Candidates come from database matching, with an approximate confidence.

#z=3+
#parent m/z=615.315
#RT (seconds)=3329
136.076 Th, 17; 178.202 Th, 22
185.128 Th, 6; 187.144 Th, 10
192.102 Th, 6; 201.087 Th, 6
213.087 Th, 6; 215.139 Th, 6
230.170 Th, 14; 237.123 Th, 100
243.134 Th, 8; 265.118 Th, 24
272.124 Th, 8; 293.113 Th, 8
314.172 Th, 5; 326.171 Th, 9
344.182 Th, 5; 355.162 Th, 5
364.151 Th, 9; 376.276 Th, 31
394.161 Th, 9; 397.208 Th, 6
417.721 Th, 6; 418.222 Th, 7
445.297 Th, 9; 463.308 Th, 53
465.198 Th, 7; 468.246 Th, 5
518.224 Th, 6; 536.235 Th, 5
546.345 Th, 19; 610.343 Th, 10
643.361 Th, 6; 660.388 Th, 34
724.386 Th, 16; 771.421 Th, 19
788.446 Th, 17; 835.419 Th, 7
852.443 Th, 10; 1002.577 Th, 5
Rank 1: TYEAALETIQNM[+15.9949]SK[+229.1629] (99%)
PTMs: oxidation on M12 and a TMT 6/10/11-plex tag on K14
Molecular formula: C76[13C]4H131N18[15N]O28S
Monoisotopic mass: 1842.9236 Da
Explained intensity: 85%
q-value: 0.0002
From protein: 26S proteasome non-ATPase regulatory subunit 11 (Psmd11, Q8BG32)
Residues: 396-409
Taxon: Mus musculus
Observed mass: 1842.923 Da
Residues the ladder does not order: T1-Y2, L6-I9
Fragment annotation: immonium Y (136.08); internal-AL (185.13); internal-TI-CO (187.14); internal-EA (201.09); internal-TI (215.14); tag ion (230.17); a2 (237.12); internal-LE (243.13); b2 (265.12); internal-EAA (272.12); internal-YE (293.11); internal-ALE (314.17); internal-LET-H2O (326.17); internal-LET (344.18); internal-YEA (364.15); y1 (376.28); b3 (394.16); y5-H2O^2 (417.72); y2-H2O (445.30); y2 (463.31); b4 (465.20); b5-H2O (518.22); b5 (536.24); y3-CH4SO (546.35); y3 (610.34); y4-CH4SO (660.39); y4 (724.39); y5-CH4SO (788.45); y5-NH3 (835.42); y5 (852.44); y7-CH4SO (1002.58)

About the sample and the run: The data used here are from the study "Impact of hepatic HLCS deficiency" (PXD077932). The sample originates from Mus musculus. Sample conditions: run type: fraction series; material: liver; genotype: Hlcs floxed; time: 24 h fasted; tmt mix: eGFP-injected control and iCre-injected Hlcs liver knockout; fraction: 18. The digestion used trypsin. Instrument: Orbitrap Fusion Lumos; fragmentation: HCD.